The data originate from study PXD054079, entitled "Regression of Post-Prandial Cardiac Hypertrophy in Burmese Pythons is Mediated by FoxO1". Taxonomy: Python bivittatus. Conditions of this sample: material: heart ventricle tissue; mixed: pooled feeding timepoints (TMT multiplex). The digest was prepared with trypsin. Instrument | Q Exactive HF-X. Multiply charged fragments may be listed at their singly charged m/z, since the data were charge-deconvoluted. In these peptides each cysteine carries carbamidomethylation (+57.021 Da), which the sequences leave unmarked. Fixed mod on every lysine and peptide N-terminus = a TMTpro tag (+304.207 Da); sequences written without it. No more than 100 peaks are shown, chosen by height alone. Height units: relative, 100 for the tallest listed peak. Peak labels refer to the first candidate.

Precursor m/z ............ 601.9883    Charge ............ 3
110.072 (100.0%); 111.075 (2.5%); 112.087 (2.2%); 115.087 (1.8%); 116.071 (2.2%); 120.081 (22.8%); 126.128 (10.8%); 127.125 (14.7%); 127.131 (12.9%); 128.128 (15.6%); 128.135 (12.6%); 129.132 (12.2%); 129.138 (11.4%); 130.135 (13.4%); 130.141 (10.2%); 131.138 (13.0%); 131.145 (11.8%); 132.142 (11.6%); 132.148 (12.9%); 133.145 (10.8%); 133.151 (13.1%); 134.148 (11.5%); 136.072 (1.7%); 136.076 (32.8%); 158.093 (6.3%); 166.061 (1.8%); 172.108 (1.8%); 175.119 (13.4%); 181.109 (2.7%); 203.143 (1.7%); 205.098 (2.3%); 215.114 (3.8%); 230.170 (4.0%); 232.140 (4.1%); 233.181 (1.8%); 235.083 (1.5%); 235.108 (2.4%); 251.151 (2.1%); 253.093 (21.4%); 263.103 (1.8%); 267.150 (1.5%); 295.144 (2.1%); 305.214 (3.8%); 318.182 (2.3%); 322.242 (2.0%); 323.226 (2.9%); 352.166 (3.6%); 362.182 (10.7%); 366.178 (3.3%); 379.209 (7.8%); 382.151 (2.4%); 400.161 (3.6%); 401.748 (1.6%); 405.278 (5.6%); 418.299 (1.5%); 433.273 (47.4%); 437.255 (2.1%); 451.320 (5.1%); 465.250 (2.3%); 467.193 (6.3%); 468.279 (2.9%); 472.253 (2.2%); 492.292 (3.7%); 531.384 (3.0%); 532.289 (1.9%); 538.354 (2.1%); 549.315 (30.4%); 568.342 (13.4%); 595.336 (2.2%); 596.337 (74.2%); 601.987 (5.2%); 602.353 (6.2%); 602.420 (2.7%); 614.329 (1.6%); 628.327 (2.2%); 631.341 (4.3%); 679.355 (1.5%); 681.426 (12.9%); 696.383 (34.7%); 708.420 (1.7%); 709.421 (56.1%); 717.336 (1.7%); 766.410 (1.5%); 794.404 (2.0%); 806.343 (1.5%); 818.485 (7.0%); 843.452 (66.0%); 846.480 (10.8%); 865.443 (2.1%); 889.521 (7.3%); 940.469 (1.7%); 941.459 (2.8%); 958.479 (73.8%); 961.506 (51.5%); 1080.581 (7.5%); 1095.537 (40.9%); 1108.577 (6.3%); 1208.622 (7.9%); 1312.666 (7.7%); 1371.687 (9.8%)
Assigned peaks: imm. H at 110.07 | b2+ at 596.34 | y8+ at 958.48 | y7+ at 843.45 | b3+ at 709.42 | b5+ at 961.51 | b1+ at 433.27 | y9+ at 1095.54 | y6+ at 696.38 | imm. Y at 136.08 | y5+ at 549.32 | imm. F at 120.08 | int(HD) at 253.09 | reporter at 128.13 | reporter at 127.13 | a2+ at 568.34 | reporter at 130.14 | y1+ at 175.12 | reporter at 133.15 | reporter at 131.14 | reporter at 132.15 | reporter at 127.13 | a3+ at 681.43 | reporter at 128.14 | reporter at 129.13 | reporter at 131.15 | reporter at 132.14 | reporter at 134.15 | reporter at 129.14 | b4+ at 846.48 | reporter at 126.13 | reporter at 133.15 | y3-NH3+ at 362.18 | reporter at 130.14 | y11+ at 1371.69 | y10+ at 1208.62 | y3+ at 379.21 | b8+ at 1312.67 | a6+ at 1080.58 | a4+ at 818.49 | b6+ at 1108.58 | int(DFFG) at 467.19 | y1-NH3+ at 158.09 | a1+ at 405.28 | prec+++ at 601.99 | y2+ at 232.14 | tag ion at 305.21 | y2-NH3+ at 215.11 | y4+ at 492.29 | int(HDF) at 400.16 | int(FFG) at 352.17 | int(LHD) at 366.18 | y8-NH3+ at 941.46 | imm. H isotope at 111.08 | int(DF-CO) at 235.11 | int(FFGI) at 465.25 | int(FGI) at 318.18 | int(FG) at 205.10 | b7++ at 628.33 | b5-H2O++ at 472.25 | imm. R-NH3 at 112.09 | int(LH) at 251.15 | int(FF) at 295.14 | y5-NH3+ at 532.29 | int(DF) at 263.10 | y8-H2O+ at 940.47 | y6-NH3+ at 679.36 | int(FF-CO) at 267.15
First choice: QYLHDFFGIFGR [confident, 99%]
Monoisotopic mass: 1802.9429 Da
Error: +0.1 ppm
Bonds covered: 11 of 11
Taxon: Python bivittatus
Stretches of unproven order: none